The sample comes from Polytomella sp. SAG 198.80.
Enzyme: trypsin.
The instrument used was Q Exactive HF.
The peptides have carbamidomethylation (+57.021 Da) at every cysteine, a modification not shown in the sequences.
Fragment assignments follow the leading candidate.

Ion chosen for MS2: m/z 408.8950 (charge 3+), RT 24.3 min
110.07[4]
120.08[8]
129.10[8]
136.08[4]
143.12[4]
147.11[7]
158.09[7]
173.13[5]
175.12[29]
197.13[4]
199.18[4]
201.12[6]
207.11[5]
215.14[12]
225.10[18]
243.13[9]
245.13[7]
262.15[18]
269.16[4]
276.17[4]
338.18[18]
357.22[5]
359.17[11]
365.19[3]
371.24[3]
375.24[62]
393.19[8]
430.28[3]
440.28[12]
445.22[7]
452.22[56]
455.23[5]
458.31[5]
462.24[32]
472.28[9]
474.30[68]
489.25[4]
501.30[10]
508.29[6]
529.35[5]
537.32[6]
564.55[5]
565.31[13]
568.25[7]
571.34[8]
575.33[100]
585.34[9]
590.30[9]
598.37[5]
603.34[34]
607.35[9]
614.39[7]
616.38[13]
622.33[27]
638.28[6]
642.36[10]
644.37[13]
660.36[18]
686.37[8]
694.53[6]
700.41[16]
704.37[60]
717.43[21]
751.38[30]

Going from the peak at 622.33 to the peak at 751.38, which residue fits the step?
A gap of 129.05 fits glutamate (E), residue mass 129.04.

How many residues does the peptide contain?
It has 11 residues.

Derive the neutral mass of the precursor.
1223.663 Da, the result of (m/z minus 1.00728) times 3.

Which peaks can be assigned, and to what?
175.12: y1, 262.15: y2, 375.24: y3, 474.30: y4, 603.34: y5, 660.36: y6, 225.10: b2, 338.18: b3, 452.22: b4, 565.31: b5, 622.33: b6, 751.38: b7, 158.09: y1-NH3, 245.13: y2-NH3, 357.22: y3-H2O, 585.34: y5-H2O, 642.36: y6-H2O, 173.13: internal LS-CO, 201.12: internal LS, 365.19: internal HLN, 110.07: imm H

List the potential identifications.
SHLNLGEVLSR, almost certain, 99%